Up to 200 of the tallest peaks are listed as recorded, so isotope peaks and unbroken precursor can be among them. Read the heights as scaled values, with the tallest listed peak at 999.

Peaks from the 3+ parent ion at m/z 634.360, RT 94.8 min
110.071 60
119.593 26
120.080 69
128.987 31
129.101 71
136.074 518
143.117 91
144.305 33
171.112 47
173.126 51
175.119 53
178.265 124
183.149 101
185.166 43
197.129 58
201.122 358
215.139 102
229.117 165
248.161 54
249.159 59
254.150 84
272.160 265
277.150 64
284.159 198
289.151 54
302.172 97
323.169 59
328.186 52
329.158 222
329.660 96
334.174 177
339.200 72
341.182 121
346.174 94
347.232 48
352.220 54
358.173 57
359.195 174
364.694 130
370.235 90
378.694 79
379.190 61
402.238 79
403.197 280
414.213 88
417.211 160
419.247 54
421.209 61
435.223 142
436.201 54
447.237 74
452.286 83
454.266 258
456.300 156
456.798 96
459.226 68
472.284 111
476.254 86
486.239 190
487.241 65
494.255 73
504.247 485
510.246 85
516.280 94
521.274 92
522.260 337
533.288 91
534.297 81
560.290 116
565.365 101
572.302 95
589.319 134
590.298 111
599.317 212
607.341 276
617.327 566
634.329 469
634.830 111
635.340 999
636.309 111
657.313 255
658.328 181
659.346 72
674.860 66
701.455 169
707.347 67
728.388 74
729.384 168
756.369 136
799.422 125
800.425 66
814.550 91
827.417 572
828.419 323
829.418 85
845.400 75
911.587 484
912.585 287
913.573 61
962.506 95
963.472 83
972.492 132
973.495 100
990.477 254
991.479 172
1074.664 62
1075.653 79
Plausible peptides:
* RHSEFVAYPIQLLVTK	0.99
Elemental formula: C89H141N23O23 | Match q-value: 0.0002 | Neutral mass: 1900.058 Da | Order not shown by the fragments: R1-E4, Q11-L13, T15-K16
Assigned peaks:
ion	m/z
b7	827.417
Y immonium	136.074
y8	911.587
b7+i	828.419
y8+i	912.585
b5	657.313
b8	990.477
b5^2	329.158
internal-VAY	334.174
b8+i	991.479
y6	701.455
y8^2	456.300
b6	756.369
a7	799.422
b5^2+i	329.660
y8^2+i	456.798
y7	814.550
b7^2	414.213
b4	510.246
b7+2i	829.418
internal-PIQL	452.286
b6^2	378.694
a6	728.388
y1-H2O	129.101
F immonium	120.080
a7+i	800.425
y9	1074.664
H immonium	110.071
y2	248.161
y3	347.232

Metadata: Digested with trypsin. Precursor fragmentation: HCD.